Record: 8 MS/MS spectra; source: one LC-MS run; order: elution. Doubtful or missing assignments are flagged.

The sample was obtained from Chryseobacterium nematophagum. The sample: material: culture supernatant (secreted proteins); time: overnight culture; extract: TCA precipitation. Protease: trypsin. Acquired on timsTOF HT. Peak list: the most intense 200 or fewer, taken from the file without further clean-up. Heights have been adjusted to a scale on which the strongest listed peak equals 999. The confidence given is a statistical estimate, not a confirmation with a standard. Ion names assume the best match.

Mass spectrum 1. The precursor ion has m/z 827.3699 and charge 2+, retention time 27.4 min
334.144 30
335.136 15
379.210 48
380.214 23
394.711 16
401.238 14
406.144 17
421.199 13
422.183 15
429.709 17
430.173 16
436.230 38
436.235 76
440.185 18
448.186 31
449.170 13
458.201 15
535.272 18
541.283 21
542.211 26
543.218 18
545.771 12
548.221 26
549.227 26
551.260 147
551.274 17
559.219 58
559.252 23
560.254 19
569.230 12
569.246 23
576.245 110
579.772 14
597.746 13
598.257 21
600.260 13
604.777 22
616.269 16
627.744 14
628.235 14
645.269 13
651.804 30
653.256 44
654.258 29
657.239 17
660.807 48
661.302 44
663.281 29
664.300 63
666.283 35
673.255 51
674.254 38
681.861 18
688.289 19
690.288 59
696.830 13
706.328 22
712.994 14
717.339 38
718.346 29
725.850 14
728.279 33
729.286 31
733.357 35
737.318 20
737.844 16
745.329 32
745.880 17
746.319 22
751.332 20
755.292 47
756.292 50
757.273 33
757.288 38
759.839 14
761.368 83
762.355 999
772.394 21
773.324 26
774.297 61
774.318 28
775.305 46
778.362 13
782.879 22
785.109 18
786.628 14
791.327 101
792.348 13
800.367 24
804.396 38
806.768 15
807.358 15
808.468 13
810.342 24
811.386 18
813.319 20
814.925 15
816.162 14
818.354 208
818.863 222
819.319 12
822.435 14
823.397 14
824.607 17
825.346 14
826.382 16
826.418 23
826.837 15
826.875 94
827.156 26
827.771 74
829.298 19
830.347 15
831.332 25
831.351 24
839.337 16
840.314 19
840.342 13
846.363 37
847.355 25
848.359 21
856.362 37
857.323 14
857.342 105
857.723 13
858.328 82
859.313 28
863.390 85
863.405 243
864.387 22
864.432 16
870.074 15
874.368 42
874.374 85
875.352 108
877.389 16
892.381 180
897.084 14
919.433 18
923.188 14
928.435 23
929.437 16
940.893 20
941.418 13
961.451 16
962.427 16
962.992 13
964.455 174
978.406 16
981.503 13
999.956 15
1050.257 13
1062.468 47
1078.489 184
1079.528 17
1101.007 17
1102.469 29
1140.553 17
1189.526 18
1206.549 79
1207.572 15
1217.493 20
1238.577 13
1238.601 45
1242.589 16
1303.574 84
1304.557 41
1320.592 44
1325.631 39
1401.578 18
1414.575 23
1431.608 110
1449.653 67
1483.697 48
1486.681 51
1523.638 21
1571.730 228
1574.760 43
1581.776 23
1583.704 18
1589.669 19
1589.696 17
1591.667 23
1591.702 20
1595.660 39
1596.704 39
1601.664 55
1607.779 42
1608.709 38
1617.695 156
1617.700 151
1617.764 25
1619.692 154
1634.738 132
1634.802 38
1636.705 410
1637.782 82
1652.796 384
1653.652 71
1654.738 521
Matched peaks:
- y3 +GFR, 379.210
- y4 +G, 436.230
- y5 +N(+0.98), 551.260
- y7 +PN, 762.355
- y8 +T, 863.405
- y9 +T, 964.455
- y10 +N, 1078.489
- y11 +Q, 1206.549
- y12 +N, 1320.592
- y12 2+, 660.807
- y13 +E, 1449.653
- y14 +F, 1596.704
- b3 +GFE, 334.144
- b4 +N, 448.186
- b5 +Q, 576.245
- b6 +N, 690.288
- b7 +T, 791.327
- b8 +T, 892.381
- y7-NH3, 745.329
- y8-NH3, 846.363
- y11-NH3, 1189.526
- y12-NH3, 1303.574
- y12-H2O 2+, 651.804
- y13-H2O, 1431.608
- b4-H2O, 430.173
- b5-NH3, 559.219
- b6-NH3, 673.255
- b7-H2O, 773.324
- b7-NH3, 774.297
- b8-H2O, 874.368
- b8-NH3, 875.352
- a8, 864.387
- precursor-H2O 2+, 818.354
- NQNT internal, 458.201
- y3 isotope, 380.214
- b6-NH3 isotope, 674.254
- b7-NH3 isotope, 775.305
- precursor-H2O 2+ isotope, 818.863
Top hit: GFENQNTTPNN(+0.98)GGFR
Reliability: secure
Theoretical neutral mass: 1652.7179 Da
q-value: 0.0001
From protein: Translation initiation factor IF-2 (D1632_09330, A0A3M7LAM7)
Position in protein: 170-184
Precursor neutral mass: 1652.725 Da
Order not fixed by the main ion series: P9-N10, G13-R15

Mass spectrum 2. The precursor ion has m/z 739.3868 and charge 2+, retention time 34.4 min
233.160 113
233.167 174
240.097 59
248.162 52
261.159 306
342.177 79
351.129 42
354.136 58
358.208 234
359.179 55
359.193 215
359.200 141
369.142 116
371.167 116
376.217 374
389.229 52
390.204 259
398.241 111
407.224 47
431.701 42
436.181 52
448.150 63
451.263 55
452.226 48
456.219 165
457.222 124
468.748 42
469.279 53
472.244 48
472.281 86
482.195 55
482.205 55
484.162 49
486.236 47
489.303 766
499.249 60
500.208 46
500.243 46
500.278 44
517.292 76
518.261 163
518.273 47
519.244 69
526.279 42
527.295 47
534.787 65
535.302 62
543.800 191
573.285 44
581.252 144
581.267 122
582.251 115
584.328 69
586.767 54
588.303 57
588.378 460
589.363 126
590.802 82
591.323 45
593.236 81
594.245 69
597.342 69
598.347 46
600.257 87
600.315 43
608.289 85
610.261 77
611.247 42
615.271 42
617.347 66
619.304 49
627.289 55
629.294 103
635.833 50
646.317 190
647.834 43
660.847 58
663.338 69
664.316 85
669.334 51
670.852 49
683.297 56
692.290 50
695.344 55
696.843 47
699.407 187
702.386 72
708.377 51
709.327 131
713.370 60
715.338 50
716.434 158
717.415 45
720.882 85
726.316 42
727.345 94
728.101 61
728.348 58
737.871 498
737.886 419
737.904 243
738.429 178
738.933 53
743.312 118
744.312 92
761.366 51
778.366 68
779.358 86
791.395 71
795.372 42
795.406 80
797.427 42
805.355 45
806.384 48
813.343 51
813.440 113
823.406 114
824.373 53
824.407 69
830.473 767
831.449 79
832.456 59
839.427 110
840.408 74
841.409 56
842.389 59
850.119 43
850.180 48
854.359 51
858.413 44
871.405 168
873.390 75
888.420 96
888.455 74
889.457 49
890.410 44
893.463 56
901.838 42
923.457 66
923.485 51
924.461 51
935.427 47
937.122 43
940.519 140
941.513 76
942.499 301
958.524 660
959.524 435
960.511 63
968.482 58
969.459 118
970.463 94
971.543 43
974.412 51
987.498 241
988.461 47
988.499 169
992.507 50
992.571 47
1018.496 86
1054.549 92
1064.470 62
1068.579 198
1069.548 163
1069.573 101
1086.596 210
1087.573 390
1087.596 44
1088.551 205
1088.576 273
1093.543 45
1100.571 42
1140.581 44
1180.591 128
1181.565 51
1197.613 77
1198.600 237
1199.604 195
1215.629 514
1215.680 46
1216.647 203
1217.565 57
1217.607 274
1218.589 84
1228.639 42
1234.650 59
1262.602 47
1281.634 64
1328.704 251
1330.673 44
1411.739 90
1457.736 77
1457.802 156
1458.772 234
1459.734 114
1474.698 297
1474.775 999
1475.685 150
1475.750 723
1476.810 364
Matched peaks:
- y2 +TK, 248.162
- y3 +Q, 376.217
- y4 +L, 489.303
- y5 +V, 588.378
- y6 +Q, 716.434
- y7 +N(+0.98), 831.449
- y9 +QQ, 1087.573
- b2 +FL, 261.159
- b3 +E, 390.204
- b4 +Q, 518.261
- b5 +Q, 646.317
- b8 +N(+0.98)QV, 988.461
- b11 +LQT, 1330.673
- y3-H2O, 358.208
- y3-NH3, 359.193
- y4-NH3, 472.281
- y6-NH3, 699.407
- y7-H2O, 813.440
- y7-H2O 2+, 407.224
- y8-NH3, 942.499
- y9-H2O, 1069.548
- y10-H2O, 1198.600
- b4-H2O, 500.243
- b5-NH3, 629.294
- b7-H2O, 871.405
- a2, 233.167
- QVLQ internal, 469.279
- LEQQ internal, 499.249
- QQN(+0.98)Q internal, 500.208
- y7 isotope, 832.456
- y9 isotope, 1088.576
- y10-H2O isotope, 1199.604
Top hit: FLEQQN(+0.98)QVLQTK picked at isotope +1
Reliability: uncertain
Other possibilities: FLEQQ(+0.98)NQVLQTK picked at isotope +1 - outside chance
Precursor neutral mass: 1476.759 Da (M+1 peak)

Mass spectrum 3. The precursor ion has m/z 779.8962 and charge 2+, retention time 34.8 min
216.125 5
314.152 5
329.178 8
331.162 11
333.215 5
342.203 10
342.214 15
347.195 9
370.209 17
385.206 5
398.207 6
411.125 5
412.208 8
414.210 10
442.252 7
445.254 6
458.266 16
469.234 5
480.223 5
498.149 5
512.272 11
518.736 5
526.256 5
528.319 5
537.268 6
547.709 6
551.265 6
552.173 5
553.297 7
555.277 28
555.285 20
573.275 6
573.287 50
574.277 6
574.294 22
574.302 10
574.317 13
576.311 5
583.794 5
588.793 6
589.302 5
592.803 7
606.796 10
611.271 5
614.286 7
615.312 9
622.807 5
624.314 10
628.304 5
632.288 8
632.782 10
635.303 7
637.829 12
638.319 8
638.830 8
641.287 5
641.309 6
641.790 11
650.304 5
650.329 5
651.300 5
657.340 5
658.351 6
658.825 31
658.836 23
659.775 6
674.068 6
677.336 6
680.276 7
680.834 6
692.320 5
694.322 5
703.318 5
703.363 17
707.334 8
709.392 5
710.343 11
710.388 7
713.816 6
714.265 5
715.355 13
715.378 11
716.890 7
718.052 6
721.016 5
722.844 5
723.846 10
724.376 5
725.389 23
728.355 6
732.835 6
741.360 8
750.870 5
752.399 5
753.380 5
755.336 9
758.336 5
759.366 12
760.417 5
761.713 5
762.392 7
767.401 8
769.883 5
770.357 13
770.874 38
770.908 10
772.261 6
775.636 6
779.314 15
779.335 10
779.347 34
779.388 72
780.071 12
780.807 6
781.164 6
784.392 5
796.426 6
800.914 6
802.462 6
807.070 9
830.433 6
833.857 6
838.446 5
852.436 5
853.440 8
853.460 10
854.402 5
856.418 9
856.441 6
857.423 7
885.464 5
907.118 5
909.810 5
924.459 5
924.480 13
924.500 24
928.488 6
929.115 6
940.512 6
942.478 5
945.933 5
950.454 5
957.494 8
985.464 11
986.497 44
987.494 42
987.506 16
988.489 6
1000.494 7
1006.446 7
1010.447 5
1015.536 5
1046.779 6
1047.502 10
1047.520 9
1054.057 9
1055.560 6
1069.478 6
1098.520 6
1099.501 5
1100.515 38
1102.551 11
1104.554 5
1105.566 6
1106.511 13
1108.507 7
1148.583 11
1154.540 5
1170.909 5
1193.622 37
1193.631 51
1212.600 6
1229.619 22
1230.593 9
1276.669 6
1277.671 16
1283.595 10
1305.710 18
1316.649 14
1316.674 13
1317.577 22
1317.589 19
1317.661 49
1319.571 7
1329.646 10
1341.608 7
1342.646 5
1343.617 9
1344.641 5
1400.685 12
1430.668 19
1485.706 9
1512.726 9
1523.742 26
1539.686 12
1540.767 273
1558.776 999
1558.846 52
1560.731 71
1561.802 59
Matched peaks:
- y3 +EAK, 347.195
- y5 +NI, 574.317
- y6 +E, 703.363
- y8 +PW, 986.497
- y9 2+ +D, 551.265
- y10 +K, 1229.619
- y10 2+, 615.312
- y11 +S, 1316.649
- y11 2+, 658.825
- y12 2+ +L, 715.378
- b4, 458.266
- b5 +D, 573.287
- b7 +PW, 856.418
- b8 +E, 985.464
- b9 +N, 1099.501
- b10 +I, 1212.600
- b10 2+, 606.796
- y3-H2O, 329.178
- b5-H2O, 555.277
- precursor, 1558.776
- b5 isotope, 574.294
- b7 isotope, 857.423
- y8 isotope, 987.494
- y8 isotope, 987.506
- y8 2nd isotope, 988.489
Top hit: Q(+0.98)LSKDPWENIEAK
Reliability: probable
Theoretical neutral mass: 1557.7675 Da
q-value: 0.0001
From protein: Small ribosomal subunit protein bS1 (D1631_12990, A0A3M7L991)
Position in protein: 379-391
Precursor neutral mass: 1557.778 Da
Order not fixed by the main ion series: P6-W7, E11-K13

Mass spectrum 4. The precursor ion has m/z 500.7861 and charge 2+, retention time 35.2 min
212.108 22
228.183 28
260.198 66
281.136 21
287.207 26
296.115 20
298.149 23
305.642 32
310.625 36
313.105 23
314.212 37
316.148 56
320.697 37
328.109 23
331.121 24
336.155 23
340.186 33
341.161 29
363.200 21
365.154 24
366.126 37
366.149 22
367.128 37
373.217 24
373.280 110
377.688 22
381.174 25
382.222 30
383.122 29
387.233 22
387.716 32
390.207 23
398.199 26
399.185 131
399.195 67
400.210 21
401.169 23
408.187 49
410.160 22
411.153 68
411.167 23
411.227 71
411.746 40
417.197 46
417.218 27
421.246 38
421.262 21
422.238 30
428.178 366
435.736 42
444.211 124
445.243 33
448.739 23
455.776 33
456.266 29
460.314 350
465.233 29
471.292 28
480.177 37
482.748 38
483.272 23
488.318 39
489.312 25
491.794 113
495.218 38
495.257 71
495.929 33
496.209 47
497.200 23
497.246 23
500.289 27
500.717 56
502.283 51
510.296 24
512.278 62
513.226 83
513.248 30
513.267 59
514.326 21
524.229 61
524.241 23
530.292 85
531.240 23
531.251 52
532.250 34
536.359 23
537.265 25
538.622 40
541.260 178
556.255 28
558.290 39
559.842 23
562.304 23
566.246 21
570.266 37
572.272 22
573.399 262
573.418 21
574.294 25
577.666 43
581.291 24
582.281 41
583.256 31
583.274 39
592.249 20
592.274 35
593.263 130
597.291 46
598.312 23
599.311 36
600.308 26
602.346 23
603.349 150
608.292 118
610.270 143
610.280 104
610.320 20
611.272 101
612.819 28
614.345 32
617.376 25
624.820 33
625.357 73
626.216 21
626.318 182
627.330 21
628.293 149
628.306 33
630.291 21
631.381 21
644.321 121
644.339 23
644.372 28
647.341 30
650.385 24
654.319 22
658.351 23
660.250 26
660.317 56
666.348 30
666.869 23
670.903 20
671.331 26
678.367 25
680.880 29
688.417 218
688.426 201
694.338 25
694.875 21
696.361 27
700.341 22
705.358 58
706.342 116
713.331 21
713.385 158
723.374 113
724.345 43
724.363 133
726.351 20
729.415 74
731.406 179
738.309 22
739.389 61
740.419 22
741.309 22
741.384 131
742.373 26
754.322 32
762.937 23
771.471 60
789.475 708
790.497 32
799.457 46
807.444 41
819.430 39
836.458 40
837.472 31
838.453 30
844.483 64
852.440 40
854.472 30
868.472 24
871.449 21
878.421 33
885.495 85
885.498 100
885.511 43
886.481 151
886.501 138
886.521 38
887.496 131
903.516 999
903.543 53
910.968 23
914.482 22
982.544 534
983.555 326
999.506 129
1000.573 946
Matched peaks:
- y2 +LK, 260.198
- y3 +L, 373.280
- y4 +S, 460.314
- y5 +I, 573.399
- y6 +D, 688.426
- y7 +T, 789.475
- y8 +N, 903.516
- b4, 428.178
- b5 +I, 541.260
- b6 +S, 628.293
- b7 +L, 741.384
- b8 +L, 854.472
- y7-H2O, 771.471
- y8-H2O, 885.498
- b4-NH3, 411.153
- b5-NH3, 524.241
- b6-H2O, 610.280
- b7-H2O, 723.374
- b8-H2O, 836.458
- a5, 513.267
- a7, 713.385
- precursor, 1000.573
- DIS internal, 316.148
- TDIS internal, 417.197
- NTDI internal, 444.211
Top hit: PNTDISLLK
Reliability: secure
Theoretical neutral mass: 999.5601 Da
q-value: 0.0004
Precursor neutral mass: 999.558 Da
Order not fixed by the main ion series: none

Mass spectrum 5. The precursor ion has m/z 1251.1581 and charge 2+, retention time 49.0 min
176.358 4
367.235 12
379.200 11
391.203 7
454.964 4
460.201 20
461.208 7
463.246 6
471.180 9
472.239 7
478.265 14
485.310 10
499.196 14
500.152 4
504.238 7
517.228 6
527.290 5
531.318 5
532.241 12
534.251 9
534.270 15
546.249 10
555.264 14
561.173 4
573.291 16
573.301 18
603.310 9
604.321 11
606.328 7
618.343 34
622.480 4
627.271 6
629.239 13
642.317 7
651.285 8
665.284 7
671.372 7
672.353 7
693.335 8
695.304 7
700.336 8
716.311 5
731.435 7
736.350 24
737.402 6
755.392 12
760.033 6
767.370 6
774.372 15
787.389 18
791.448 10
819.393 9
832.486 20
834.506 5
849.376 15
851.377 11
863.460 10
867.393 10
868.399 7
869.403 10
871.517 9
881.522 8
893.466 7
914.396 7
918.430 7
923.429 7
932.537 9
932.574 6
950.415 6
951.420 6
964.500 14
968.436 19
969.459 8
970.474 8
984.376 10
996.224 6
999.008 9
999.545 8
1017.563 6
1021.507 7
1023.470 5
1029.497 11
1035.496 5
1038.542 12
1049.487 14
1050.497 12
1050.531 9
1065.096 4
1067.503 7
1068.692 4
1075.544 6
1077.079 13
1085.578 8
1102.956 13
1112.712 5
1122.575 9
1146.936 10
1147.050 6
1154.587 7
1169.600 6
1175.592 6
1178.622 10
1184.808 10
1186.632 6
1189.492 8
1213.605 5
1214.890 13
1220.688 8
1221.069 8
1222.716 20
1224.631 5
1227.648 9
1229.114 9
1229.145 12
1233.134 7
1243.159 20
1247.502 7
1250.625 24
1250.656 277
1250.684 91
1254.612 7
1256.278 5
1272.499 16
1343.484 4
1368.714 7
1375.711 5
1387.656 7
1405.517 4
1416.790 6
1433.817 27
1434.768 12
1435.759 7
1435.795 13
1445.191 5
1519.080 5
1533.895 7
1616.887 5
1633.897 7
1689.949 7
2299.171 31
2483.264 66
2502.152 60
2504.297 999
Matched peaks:
- y5, 531.318
- y6 +S, 618.343
- y7 +L, 731.435
- y8 +T, 832.486
- y11 +KYV, 1222.716
- y13 +PD, 1434.768
- y20, 2299.171
- b4, 460.201
- b5 +I, 573.291
- b6 +Y, 736.350
- b7 +M, 867.393
- b8 +T, 968.436
- b9 +V, 1067.503
- y13-H2O, 1416.790
- y15-H2O, 1616.887
- y19-H2O 2+, 1077.079
- b5-H2O, 555.264
- b7-H2O, 849.376
- b8-H2O, 950.415
- b9-H2O, 1049.487
- b4 isotope, 461.208
- b7 isotope, 868.399
- b8-H2O isotope, 951.420
- b9-H2O isotope, 1050.497
- y13 isotope, 1435.759
Top hit: TTQEIYMTVPDKYVTLSN(+0.98)GVLK
Reliability: favoured
Precursor neutral mass: 2500.302 Da

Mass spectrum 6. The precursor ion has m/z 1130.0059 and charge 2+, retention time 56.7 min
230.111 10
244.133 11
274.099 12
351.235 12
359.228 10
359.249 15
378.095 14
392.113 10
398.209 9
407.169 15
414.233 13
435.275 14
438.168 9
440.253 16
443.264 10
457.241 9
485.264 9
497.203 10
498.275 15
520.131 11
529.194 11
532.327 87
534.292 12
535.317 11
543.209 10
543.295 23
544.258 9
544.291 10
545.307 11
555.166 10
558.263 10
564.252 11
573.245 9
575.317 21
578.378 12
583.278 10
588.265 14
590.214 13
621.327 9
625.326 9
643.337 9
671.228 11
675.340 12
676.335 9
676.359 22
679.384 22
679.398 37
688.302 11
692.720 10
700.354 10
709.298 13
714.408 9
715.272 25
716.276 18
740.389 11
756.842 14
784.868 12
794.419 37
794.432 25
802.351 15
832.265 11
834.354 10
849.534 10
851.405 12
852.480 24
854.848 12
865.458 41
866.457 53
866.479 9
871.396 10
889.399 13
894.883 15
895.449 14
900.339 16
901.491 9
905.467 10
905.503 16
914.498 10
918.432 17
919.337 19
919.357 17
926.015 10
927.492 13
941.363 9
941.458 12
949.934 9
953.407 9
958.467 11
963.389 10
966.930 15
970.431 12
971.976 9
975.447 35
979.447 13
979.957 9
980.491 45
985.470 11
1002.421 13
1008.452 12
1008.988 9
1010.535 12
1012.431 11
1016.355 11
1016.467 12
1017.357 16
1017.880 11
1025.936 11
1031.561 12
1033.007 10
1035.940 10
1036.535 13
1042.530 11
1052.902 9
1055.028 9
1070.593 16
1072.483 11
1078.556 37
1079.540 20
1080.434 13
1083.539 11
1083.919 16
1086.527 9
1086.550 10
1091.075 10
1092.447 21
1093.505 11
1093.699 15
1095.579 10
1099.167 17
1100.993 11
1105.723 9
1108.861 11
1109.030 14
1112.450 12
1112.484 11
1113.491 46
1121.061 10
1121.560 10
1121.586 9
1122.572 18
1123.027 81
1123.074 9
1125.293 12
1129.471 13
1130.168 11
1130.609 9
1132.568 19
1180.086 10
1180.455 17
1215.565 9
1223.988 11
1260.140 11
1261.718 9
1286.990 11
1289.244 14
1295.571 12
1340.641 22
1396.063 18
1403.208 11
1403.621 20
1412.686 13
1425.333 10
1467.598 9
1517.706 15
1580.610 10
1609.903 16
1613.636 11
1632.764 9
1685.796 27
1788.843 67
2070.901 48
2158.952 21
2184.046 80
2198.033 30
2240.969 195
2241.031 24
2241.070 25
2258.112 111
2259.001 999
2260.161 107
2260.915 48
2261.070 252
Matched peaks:
- y3 +LFR, 435.275
- y4 +P, 532.327
- y5 +F, 679.398
- y6 +D, 794.419
- y7 +A, 865.458
- y8 +D, 980.491
- y9 +V, 1079.540
- y11 +NF, 1340.641
- y19, 2070.901
- b10, 919.337
- b12 +NF, 1180.455
- b16, 1580.610
- y18-NH3 2+, 970.431
- b8-H2O, 715.272
- b11-NH3, 1016.355
- precursor, 2259.001
- b8-H2O isotope, 716.276
Top hit: TSNGNN(+0.98)GSDANFVDADFPLFR
Reliability: outside chance
Other possibilities: TSN(+0.98)GNNGSDANFVDADFPLFR - outside chance; TSNGN(+0.98)NGSDANFVDADFPLFR - outside chance; TSNGNNGSDAN(+0.98)FVDADFPLFR - outside chance
From protein: RagB/SusD family nutrient uptake outer membrane protein (D1632_09150, A0A3M7LBT6)
Position in protein: 397-417
Precursor neutral mass: 2257.997 Da

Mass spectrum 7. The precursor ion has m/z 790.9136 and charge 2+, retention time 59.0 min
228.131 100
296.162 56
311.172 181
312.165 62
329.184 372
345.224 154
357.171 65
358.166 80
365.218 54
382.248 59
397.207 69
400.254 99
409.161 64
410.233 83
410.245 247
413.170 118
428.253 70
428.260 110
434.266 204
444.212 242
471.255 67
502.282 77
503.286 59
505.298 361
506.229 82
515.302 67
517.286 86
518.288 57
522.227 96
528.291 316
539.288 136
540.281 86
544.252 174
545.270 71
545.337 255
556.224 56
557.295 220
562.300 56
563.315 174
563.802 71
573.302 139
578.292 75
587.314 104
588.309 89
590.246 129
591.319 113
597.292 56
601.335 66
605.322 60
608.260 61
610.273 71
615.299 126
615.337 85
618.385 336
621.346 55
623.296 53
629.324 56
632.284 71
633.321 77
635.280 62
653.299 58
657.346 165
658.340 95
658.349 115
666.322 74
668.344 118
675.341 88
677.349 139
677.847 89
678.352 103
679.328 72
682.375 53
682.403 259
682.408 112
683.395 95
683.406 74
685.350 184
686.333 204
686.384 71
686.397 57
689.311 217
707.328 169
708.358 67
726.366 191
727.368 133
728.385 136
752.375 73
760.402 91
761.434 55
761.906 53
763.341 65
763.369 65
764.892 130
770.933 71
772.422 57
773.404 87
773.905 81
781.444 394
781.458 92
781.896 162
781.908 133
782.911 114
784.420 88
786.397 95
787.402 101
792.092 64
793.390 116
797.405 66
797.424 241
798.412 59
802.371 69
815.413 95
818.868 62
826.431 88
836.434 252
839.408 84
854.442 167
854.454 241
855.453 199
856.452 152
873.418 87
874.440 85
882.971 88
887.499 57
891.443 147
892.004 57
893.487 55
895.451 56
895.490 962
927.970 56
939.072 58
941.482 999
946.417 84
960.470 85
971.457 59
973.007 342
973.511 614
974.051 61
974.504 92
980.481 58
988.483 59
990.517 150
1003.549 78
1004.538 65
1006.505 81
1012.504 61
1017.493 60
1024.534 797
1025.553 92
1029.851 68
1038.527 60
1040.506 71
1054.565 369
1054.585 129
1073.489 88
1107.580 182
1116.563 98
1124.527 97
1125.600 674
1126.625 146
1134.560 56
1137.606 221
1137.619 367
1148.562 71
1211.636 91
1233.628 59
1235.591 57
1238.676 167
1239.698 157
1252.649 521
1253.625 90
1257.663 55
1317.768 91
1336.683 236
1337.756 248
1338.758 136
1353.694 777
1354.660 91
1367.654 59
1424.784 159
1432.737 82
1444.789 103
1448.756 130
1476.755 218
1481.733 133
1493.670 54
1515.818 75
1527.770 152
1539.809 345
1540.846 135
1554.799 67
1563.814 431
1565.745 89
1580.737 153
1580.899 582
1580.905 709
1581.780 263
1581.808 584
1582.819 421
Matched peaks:
- y4, 434.266
- y5 +A, 505.298
- y6 +L, 618.385
- y7 +Y, 781.444
- y8 +N, 895.490
- y9 +Q(+0.98), 1024.534
- y10 +L, 1137.619
- y11 +D, 1252.649
- y12 +T, 1353.694
- y12 2+, 677.349
- b2 +NL, 228.131
- b3 +T, 329.184
- b4 +D, 444.212
- b5 +L, 557.295
- b6 +Q(+0.98), 686.333
- y12-NH3, 1336.683
- y12-H2O 2+, 668.344
- y13-H2O, 1448.756
- b3-H2O, 311.172
- b5-H2O, 539.288
- b8-NH3, 946.417
- a6, 658.340
- precursor-H2O 2+, 781.908
- y12 2+ isotope, 677.847
- y12 2+ 2nd isotope, 678.352
Top hit: NLTDLQ(+0.98)NYLASVTK
Reliability: secure
Theoretical neutral mass: 1579.8094 Da
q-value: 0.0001
Precursor neutral mass: 1579.813 Da
Order not fixed by the main ion series: N1-L2, S11-K14

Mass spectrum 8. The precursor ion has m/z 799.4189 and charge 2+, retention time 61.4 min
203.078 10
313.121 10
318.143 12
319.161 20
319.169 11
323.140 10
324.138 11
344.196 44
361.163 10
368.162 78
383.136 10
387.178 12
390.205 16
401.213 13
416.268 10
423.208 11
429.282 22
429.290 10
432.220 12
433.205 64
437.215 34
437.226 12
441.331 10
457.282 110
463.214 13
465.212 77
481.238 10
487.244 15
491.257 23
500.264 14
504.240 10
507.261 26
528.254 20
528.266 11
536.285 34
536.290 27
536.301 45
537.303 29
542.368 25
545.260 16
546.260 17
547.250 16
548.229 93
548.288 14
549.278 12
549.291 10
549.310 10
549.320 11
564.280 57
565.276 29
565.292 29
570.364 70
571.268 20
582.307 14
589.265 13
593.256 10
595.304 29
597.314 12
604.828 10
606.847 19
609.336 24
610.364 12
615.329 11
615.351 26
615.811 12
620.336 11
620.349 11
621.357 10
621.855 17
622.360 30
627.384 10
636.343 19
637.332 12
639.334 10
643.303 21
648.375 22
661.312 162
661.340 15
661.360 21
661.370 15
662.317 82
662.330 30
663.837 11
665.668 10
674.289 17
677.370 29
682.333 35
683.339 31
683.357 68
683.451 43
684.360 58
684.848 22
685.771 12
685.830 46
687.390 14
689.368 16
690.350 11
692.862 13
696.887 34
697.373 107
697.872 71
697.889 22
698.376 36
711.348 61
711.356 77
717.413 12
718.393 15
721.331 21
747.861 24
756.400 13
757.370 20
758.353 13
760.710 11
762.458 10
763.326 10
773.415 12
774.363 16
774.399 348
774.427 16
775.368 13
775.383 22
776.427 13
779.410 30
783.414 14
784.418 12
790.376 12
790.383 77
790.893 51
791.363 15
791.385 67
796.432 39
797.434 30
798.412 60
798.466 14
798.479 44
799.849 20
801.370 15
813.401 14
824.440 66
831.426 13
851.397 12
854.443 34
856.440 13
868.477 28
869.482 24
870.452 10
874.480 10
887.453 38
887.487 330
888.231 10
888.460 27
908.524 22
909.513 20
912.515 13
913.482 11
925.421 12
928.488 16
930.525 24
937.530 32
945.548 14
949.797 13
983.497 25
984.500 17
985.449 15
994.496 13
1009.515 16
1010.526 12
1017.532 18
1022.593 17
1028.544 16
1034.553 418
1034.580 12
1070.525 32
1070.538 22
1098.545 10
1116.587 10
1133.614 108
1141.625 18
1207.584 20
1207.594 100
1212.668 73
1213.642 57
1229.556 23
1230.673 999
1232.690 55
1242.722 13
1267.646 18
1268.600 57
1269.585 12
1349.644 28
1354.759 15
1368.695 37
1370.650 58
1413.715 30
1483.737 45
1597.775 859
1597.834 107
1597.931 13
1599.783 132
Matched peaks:
- y3 +N(+0.98)GK, 319.161
- y4 +N, 433.205
- y5 +D, 548.229
- y6 +L, 661.312
- y7 +I, 774.399
- y8 +I, 887.487
- y9 +F, 1034.553
- y10 +V, 1133.614
- y11 +P, 1230.673
- y12 2+ +Y, 697.373
- b3 +FGY, 368.162
- b4 +P, 465.212
- b5 +V, 564.280
- b6 +F, 711.348
- b7 +I, 824.440
- b8 +I, 937.530
- y6-H2O, 643.303
- y7-H2O, 756.400
- y7-NH3, 757.370
- y8-NH3, 870.452
- y9-NH3, 1017.532
- y10-NH3, 1116.587
- y11-H2O, 1212.668
- y11-NH3, 1213.642
- a5, 536.285
- a6, 683.357
- precursor, 1597.834
- GYP internal, 318.143
- PVF internal, 344.196
- PVFI internal, 457.282
- YPVF internal, 507.261
- PVFII internal, 570.364
- PVFIIL internal, 683.451
- a6 isotope, 684.360
- y12 2+ isotope, 697.872
- y12 2+ 2nd isotope, 698.376
Top hit: FGYPVFIILDNN(+0.98)GK
Reliability: probable
Theoretical neutral mass: 1596.8188 Da
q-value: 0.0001
Precursor neutral mass: 1596.823 Da
Order not fixed by the main ion series: F1-G2, N12-K14